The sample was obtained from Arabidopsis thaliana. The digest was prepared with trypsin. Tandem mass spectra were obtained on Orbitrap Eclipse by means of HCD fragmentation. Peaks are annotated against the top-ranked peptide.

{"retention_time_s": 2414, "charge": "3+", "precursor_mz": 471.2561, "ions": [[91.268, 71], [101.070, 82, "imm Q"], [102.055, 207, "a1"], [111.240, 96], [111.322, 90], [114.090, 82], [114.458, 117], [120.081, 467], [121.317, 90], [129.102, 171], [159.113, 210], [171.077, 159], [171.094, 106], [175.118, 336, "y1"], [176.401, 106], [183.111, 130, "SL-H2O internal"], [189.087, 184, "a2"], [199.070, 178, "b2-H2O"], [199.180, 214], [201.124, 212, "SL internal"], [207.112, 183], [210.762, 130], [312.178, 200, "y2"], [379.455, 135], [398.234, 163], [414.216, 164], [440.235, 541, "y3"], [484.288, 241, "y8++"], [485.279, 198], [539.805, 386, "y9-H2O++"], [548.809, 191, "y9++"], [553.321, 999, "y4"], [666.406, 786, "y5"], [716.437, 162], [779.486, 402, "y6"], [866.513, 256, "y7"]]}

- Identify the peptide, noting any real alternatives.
  ESVETSLLLQHR (0.99)

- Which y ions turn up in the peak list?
  y1, y2, y3, y4, y5, y6, y7, y8 and y9.

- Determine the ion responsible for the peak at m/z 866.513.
  The ion y7 accounts for m/z 866.513: the last 7 residues (SLLLQHR), charge 1+.